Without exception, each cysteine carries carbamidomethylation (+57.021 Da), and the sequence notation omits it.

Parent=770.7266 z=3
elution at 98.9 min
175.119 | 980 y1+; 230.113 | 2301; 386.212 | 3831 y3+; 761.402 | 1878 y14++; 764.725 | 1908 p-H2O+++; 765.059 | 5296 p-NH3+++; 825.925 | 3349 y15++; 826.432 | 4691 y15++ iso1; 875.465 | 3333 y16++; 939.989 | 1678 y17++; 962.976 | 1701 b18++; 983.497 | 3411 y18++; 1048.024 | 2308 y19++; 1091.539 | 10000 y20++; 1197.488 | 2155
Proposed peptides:
1. KSESEVEEAAAIIAQRPDNPR (prob. 90%)
PTMs: none | Theoretical neutral mass: 2309.1612 Da | Matched intensity: 91% | Backbone bonds with an ion: 9 of 20 | Protein: Drebrin (DBN1, Q16643)

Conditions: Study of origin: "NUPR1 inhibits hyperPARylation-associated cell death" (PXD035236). organism=Homo sapiens. Experimental condition: strain: MiaPaCa-2; material: cell lysate immunoprecipitate; treatment: control (complete DMEM); time: 24 h; extract: anti-GFP immunoprecipitation (GFP-Trap). Digestion was done with trypsin. The fragmentation method was HCD, and the measurements were made on Q Exactive Plus.